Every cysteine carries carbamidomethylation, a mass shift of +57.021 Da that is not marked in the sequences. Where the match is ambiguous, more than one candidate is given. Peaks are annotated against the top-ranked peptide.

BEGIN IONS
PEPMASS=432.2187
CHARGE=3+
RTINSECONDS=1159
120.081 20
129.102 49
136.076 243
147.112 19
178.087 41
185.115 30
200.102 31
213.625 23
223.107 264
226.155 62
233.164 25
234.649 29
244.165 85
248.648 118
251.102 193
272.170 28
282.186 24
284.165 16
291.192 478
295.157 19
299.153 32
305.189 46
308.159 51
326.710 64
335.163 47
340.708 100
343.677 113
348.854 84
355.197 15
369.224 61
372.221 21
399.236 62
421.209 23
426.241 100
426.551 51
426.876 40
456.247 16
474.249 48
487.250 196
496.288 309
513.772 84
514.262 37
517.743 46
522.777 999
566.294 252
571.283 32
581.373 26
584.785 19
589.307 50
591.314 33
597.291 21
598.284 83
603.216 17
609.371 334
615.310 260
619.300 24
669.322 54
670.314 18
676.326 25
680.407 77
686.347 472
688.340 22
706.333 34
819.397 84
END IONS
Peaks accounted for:
mz,ion
522.777,y9++
223.107,a2+
566.294,y10++
136.076,immonium Y
251.102,b2+
426.241,y4+
819.397,y7+
513.772,y9-H2O++
348.854,y9+++
226.155,PK internal
369.224,y3+
589.307,y5+
474.249,y8++
514.262,y9-NH3++
706.333,b6+
185.115,y3++
272.170,y2+
676.326,PKTEYG internal
213.625,y4++
295.157,y5++
456.247,PKTE internal
Putative peptide: YSPKTEYGPPR
Conf.: very high, 99%
Alternatives: n/a
Calculated mass: 1293.6354 Da; Precursor error: -0.8 ppm; Intensity explained: 43%; Residues the ladder does not order: T5-E6, P10-R11

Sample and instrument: The sample: run type: standard. Fragmentation technique: HCD. The peptides are synthetic standards.